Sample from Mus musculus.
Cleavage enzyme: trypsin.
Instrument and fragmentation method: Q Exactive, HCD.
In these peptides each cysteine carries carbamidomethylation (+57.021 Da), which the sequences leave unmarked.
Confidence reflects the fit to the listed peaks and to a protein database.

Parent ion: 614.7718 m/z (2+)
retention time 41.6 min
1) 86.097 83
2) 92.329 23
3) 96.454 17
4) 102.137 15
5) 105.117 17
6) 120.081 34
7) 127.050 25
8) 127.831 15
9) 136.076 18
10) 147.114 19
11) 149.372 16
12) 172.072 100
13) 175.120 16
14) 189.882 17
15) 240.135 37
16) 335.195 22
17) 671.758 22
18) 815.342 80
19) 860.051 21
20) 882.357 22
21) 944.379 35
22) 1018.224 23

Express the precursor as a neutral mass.
Evaluating 2 × (m/z − 1.00728) gives 1227.529 Da.

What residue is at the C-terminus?
Residue: lysine (K).

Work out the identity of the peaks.
147.114: y1+; 335.195: y3+; 815.342: y7+; 944.379: y8+; 172.072: b2+; 86.097: imm. L/I; 136.076: imm. Y

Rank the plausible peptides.
GNLEDDSYSTK
Confidence in the match: 0.99
Competing matches: none

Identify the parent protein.
STEAP1 protein (Steap1, Q9CWR7), residues 20 to 30.

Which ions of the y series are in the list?
y1, y3, y7 and y8.